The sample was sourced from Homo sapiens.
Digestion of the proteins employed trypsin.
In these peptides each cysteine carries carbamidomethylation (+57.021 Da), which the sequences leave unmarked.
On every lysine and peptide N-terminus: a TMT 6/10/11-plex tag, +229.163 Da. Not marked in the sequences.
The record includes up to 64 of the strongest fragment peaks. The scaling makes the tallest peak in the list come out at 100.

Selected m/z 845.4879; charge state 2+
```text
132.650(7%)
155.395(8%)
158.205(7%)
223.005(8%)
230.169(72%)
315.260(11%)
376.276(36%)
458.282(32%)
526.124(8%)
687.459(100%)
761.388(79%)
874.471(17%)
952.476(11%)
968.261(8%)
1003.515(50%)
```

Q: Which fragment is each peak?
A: [(376.276, "y1"), (687.459, "y4"), (458.282, "b2"), (761.388, "b5"), (874.471, "b6"), (1003.515, "b7"), (315.260, "a1"), (230.169, "intact tag")]

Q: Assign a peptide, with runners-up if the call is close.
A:
#1 LDTSDLEPTLK, very high, 99%

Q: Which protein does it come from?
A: Serine/threonine-protein kinase PDIK1L (PDIK1L, Q8N165), residues 177 to 187.

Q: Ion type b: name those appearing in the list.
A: b2, b5, b6 and b7.

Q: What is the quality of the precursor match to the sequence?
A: Against the calculated m/z of 845.4874, the error is +0.6 ppm.

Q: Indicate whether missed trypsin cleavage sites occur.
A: None present.